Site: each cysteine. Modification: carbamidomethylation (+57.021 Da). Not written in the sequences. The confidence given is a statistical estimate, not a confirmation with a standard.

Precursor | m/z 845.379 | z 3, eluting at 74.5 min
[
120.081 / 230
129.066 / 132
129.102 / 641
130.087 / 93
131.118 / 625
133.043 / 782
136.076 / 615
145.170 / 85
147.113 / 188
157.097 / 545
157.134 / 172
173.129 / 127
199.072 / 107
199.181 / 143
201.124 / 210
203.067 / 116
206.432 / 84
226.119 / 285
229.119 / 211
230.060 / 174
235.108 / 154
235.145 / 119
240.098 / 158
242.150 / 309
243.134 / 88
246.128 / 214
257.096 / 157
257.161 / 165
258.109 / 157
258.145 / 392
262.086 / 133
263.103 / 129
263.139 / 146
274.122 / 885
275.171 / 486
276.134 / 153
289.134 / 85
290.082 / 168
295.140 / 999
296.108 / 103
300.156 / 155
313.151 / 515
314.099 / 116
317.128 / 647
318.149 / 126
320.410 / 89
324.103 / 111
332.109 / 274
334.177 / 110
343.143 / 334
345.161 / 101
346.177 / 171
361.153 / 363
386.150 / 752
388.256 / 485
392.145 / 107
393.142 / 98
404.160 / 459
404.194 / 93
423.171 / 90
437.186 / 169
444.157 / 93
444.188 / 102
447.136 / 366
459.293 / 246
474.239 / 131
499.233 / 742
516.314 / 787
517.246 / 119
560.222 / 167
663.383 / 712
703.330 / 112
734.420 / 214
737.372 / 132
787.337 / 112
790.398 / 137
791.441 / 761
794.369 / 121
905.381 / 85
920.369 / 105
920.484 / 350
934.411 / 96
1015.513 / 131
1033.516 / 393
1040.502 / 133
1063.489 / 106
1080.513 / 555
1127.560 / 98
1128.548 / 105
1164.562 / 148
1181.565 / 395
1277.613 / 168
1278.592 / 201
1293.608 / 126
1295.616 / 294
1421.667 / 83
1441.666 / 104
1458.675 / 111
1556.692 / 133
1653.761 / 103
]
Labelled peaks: y1+ +K (147.113) | y2+ +Q (275.171) | y3+ +L (388.256) | y4+ +A (459.293) | y5+ +G (516.314) | y6+ +F (663.383) | y7+ +A (734.420) | y8+ +G (791.441) | y9+ +E (920.484) | y10+ +C (1080.513) | y11+ +T (1181.565) | y12+ +N (1295.616) | y13+ +Y (1458.675) | b1+ +[Carbamyl]-L (157.097) | b2+ +C (317.128) | b3+ +S (404.160) | b4+ +L (517.246) | y1-NH3+ (130.087) | y2-H2O+ (257.161) | y2-NH3+ (258.145) | y10-NH3+ (1063.489) | b3-H2O+ (386.150) | b4-H2O+ (499.233) | a1+ (129.102) | a2+ (289.134) | int GA (129.066) | int SL-CO (173.129) | int SL (201.124) | int DS (203.067) | int LD (229.119) | int EGA-H2O (240.098) | int LQ (242.150) | int EGA (258.109) | int TC (262.086) | int GAF (276.134) | int CE (290.082) | int DSE-H2O (314.099) | int DSE (332.109) | int CSL-H2O (343.143) | int CSL (361.153) | int DYN (393.142) | int DSED (447.136) | int CSLL (474.239) | F immonium (120.081) | C(cam) immonium (133.043) | Y immonium (136.076)
Best match: [Carbamyl]-LCSLLDSEDYNTCEGAFGALQK, probability 99%
Calculated mass: 2533.1101 Da
Intensity explained: 62%
Protein match: Transportin-1 (TNPO1, Q92973)
Residues: 141-162

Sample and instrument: Species: Homo sapiens. Sample conditions: clinical group: histologically normal; time: adult; material: CD4+ T cells; extract: basic reversed-phase peptide fractionation; method: basic reversed-phase fractionation, LTQ Orbitrap Elite; fraction: 12. Protein digestion was performed with trypsin. Fragmentation type: HCD.